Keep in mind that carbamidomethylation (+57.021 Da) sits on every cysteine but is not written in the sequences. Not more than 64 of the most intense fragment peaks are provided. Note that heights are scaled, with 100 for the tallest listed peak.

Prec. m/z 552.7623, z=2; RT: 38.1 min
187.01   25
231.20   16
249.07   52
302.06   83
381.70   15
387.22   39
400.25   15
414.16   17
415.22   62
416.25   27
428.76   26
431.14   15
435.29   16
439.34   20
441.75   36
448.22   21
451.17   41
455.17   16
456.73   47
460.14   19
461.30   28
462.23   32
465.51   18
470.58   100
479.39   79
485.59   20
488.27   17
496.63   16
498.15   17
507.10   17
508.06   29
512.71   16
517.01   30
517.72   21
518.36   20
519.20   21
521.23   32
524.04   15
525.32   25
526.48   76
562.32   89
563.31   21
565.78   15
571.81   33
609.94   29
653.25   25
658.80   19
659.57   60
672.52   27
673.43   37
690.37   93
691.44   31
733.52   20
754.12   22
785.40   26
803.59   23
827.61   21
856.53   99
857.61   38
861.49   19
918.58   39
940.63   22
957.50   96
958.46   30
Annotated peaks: y2 +TE 249.07, y5 +KNA 562.32, y6 +Q 690.37, y7 +L 803.59, y8 +D 918.58, b2 +GE 187.01, b3 +D 302.06, b4 +L 415.22, b7 +QKN 785.40, b8 +A 856.53, b9 +T 957.50, b9^2 479.39, b5-18 525.32, a4 387.22, y5 isotope 563.31, y6 isotope 691.44, b8 isotope 857.61, b9 isotope 958.46
Peptide candidates:
  GEDLQKNATE | 99%
Molecular formula: C44H73N13O20
Mass error: +0.5 ppm
Share of listed intensity explained: 44%
Neutral mass: 1103.510 Da
Order not fixed by the main ion series: G1-E2, K6-N7

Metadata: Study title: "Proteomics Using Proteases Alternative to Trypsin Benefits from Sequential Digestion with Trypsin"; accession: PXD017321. The sample was obtained from Schizosaccharomyces pombe OY26. Conditions of this sample: strain: oy26; material: whole cell lysate; extract: in-gel digest with GluC. Digestion of the proteins employed Glu-C. The mass spectrometer used was LTQ Orbitrap Elite, with CID as the fragmentation method. MS2 resolution: low (0.5 m/z tolerance).